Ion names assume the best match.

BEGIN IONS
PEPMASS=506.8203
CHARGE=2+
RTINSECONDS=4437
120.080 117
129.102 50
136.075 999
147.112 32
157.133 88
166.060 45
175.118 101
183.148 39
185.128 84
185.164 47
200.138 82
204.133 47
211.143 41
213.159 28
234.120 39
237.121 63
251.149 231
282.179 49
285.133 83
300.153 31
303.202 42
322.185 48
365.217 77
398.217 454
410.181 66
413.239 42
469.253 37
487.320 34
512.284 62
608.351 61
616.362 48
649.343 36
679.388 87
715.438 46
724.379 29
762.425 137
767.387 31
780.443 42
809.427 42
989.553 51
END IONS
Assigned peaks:
y1: 147.112
y2: 204.133
y3: 303.202
y5: 487.320
y6: 616.362
y7: 715.438
b2: 185.128
y1-H2O: 129.102
a2: 157.133
Leading candidate: LAIVEALVGK
Match probability: 0.90
Modified residues: none | Precursor error: -6.7 ppm | Backbone bonds with an ion: 7 of 9 | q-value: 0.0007 | Neutral mass: 1011.626 Da

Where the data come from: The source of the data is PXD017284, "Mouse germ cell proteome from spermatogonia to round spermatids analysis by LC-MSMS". Material from Mus musculus was analysed. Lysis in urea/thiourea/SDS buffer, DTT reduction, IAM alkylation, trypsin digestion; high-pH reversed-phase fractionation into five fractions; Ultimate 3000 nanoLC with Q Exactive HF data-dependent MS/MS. Sample conditions: material: male germ cells; fraction: fraction 5. Peptides were produced with trypsin as the protease. Recorded with HCD fragmentation (instrument: Q Exactive HF).